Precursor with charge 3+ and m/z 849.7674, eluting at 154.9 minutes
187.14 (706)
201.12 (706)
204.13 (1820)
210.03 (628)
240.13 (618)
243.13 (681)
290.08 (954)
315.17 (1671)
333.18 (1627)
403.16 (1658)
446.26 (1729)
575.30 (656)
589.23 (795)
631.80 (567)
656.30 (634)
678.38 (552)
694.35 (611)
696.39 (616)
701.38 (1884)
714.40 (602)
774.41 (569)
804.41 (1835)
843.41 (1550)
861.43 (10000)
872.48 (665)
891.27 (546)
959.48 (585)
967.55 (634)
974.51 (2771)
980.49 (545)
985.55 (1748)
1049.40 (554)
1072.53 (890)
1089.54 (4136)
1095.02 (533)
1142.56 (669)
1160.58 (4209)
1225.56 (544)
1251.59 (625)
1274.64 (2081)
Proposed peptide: EKLETIGTIC[+57.0215]ELADLGTQELEGK - near certain, 99%
Chemical formula: C108H183N27O41S
Theoretical neutral mass: 2546.2785 Da
Error: +0.7 ppm
Share of listed intensity explained: 79%
Bonds covered: 13 of 22
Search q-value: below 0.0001
Source protein: Peptidase M20 dimerisation domain-containing protein (pes-9, O18000)
Stretches of unproven order: E1-I6, G7-T8, C10-E11, T17-Q18, G22-K23
Matched peaks:
204.13	y2
333.18	y3
446.26	y4
575.30	y5
804.41	y7
861.43	y8
974.51	y9
1089.54	y10
1160.58	y11
714.40	b6
872.48	b8
985.55	b9
1274.64	b11
694.35	b12^2+
315.17	y3-18
843.41	y8-18
1142.56	y11-18
240.13	b2-18
696.39	b6-18
967.55	b9-18
243.13	internal LE
290.08	internal C[+57.0215]E
403.16	internal IC[+57.0215]E

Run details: The sample comes from Caenorhabditis elegans. The sample: material: whole worms; extract: tryptic digest of worm lysate. The peptides result from digestion with trypsin. These spectra were measured on Q Exactive.